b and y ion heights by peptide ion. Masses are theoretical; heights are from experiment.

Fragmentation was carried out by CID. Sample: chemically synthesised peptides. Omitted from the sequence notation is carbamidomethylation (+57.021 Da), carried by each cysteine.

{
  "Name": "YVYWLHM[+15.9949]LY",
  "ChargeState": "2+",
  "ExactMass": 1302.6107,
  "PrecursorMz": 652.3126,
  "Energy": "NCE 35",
  "peakList": [[263.139,31.0,"b2"],[295.165,3.0,"y2"],[426.202,14.0,"b3"],[442.201,5.0,"y3"],[505.234,12.0,"b7++"],[521.247,34.0,"y7++"],[561.776,54.0,"b8++"],[570.781,2.0,"y8++"],[579.260,29.0,"y4"],[612.282,9.0,"b4"],[692.344,25.0,"y5"],[725.366,11.0,"b5"],[862.425,4.0,"b6"],[878.423,38.0,"y6"],[1009.460,9.0,"b7"],[1041.486,100.0,"y7"],[1122.544,30.0,"b8"],[1140.555,2.0,"y8"]]
}

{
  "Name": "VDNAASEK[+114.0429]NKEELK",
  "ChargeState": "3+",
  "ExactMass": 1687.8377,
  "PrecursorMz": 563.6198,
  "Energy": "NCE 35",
  "peakList": [[215.103,6.0,"b2"],[260.197,5.0,"y2"],[329.146,4.0,"b3"],[400.183,4.0,"b4"],[471.220,2.0,"b5"],[501.783,1.0,"y7++"],[518.282,1.0,"y4"],[645.338,69.0,"y10++"],[680.857,30.0,"y11++"],[715.331,4.0,"b12++"],[737.878,100.0,"y12++"],[771.873,2.0,"b13++"],[795.392,53.0,"y13++"]]
}

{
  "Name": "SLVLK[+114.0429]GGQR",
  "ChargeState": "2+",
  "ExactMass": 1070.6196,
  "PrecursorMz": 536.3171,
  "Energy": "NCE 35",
  "peakList": [[175.119,10.0,"y1"],[201.123,20.0,"b2"],[300.192,41.0,"b3"],[303.178,5.0,"y2"],[328.211,1.0,"b5++"],[330.183,5.0,"y5++"],[356.721,2.0,"b6++"],[360.199,13.0,"y3"],[385.232,5.0,"b7++"],[386.725,24.0,"y6++"],[413.276,16.0,"b4"],[417.220,84.0,"y4"],[436.259,100.0,"y7++"],[449.261,2.0,"b8++"],[492.801,3.0,"y8++"],[655.414,44.0,"b5"],[659.358,53.0,"y5"],[712.435,5.0,"b6"],[769.457,3.0,"b7"],[772.442,47.0,"y6"],[871.511,18.0,"y7"],[897.515,12.0,"b8"]]
}

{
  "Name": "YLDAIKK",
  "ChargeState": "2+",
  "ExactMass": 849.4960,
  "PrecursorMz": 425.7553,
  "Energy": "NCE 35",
  "peakList": [[147.113,4.0,"y1"],[275.208,4.0,"y2"],[277.155,22.0,"b2"],[344.224,3.0,"y6++"],[352.703,1.0,"b6++"],[388.292,4.0,"y3"],[392.182,9.0,"b3"],[459.329,11.0,"y4"],[463.219,6.0,"b4"],[574.356,100.0,"y5"],[576.303,6.0,"b5"],[687.440,12.0,"y6"]]
}

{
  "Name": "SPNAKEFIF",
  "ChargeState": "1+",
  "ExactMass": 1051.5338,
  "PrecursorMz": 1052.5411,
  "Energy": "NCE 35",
  "peakList": [[370.172,4.0,"b4"],[498.267,7.0,"b5"],[627.310,9.0,"b6"],[683.376,4.0,"y5"],[754.413,4.0,"y6"],[774.378,24.0,"b7"],[868.456,4.0,"y7"],[887.462,100.0,"b8"]]
}

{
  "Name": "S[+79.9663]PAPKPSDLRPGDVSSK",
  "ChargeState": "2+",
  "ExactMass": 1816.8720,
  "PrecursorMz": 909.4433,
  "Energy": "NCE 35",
  "peakList": [[420.245,7.0,"y4"],[629.325,1.0,"y12++"],[689.346,4.0,"y7"],[693.373,3.0,"y13++"],[699.824,1.0,"b13++"],[741.899,23.0,"y14++"],[777.418,50.0,"y15++"],[825.944,52.0,"y16++"],[845.448,9.0,"y8"],[860.355,100.0,"b8"],[958.532,22.0,"y9"],[1129.540,2.0,"b10"],[1257.643,6.0,"y12"],[1398.641,3.0,"b13"],[1482.791,3.0,"y14"]]
}

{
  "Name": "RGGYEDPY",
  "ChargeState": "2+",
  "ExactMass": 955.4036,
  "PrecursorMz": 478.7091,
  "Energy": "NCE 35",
  "peakList": [[182.081,4.0,"y1"],[279.134,80.0,"y2"],[339.646,1.0,"b6++"],[388.172,41.0,"b7++"],[394.161,18.0,"y3"],[434.215,2.0,"b4"],[563.257,17.0,"b5"],[678.284,100.0,"b6"],[775.337,12.0,"b7"]]
}